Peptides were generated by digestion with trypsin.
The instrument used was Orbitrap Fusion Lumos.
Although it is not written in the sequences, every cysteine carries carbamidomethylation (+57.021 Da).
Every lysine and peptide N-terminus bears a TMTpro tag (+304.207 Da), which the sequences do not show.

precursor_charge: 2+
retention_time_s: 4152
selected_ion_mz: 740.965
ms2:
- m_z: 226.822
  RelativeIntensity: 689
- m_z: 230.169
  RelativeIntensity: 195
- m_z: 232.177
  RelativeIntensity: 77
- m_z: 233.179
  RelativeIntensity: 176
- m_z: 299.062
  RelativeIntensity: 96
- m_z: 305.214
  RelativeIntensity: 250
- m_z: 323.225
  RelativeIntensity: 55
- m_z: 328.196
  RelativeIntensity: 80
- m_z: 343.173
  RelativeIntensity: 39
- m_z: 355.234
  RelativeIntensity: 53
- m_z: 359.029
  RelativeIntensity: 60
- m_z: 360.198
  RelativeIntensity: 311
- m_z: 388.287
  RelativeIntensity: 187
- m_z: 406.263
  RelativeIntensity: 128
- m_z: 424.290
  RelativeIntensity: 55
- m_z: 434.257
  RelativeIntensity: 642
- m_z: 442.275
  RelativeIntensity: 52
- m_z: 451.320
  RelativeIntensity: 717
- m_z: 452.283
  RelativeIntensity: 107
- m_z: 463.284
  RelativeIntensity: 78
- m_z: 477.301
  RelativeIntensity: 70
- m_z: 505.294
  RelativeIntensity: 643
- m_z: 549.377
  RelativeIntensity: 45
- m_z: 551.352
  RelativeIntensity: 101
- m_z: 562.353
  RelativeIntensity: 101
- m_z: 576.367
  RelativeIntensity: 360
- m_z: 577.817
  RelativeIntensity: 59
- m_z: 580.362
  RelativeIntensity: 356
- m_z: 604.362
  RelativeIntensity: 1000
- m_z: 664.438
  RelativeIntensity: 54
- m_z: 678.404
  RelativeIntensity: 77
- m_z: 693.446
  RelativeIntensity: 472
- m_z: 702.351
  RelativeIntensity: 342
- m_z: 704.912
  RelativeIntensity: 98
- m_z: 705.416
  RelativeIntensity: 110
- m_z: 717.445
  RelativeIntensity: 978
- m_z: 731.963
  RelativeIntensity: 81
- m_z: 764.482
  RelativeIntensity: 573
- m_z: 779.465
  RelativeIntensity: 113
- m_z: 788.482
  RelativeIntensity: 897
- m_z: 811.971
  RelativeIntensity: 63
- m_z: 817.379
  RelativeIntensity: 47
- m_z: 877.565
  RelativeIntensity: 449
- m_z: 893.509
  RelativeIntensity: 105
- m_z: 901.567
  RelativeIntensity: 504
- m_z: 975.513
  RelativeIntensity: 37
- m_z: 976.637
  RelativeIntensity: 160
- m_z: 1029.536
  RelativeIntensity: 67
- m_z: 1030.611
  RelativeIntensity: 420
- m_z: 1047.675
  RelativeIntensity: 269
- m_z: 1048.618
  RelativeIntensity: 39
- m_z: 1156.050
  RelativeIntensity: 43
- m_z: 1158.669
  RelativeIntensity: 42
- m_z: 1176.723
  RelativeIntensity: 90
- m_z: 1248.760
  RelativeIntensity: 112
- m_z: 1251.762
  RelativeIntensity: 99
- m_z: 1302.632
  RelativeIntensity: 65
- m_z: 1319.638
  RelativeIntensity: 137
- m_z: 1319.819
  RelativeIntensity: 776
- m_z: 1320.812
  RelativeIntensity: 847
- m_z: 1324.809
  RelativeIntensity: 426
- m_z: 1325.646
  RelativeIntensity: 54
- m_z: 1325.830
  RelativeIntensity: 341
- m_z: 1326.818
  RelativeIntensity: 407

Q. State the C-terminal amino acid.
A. Lysine, i.e. K.

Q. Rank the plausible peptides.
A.
#1 EAVLALEK (confidence 99%)

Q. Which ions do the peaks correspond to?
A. 305.214 [intact tag]; 355.234 [AVLA internal]; 406.263 [a1+]; 434.257 [b1+]; 451.320 [y1+]; 477.301 [a2+]; 505.294 [b2+]; 562.353 [y2-H2O+]; 576.367 [a3+]; 580.362 [y2+]; 604.362 [b3+]; 693.446 [y3+]; 717.445 [b4+]; 731.963 [prec-H2O++]; 764.482 [y4+]; 788.482 [b5+]; 877.565 [y5+]; 901.567 [b6+]; 976.637 [y6+]; 1030.611 [b7+]; 1047.675 [y7+]

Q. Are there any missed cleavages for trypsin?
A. None.

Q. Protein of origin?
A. Putative ribosomal protein N-acetyltransferase (Bd1164, Q6MNS3), residues 118 to 125.

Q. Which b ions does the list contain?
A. b1, b2, b3, b4, b5, b6 and b7.

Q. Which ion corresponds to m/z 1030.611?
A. m/z 1030.611 is due to b7+, that is, the first 7 residues (EAVLALE), charge 1+.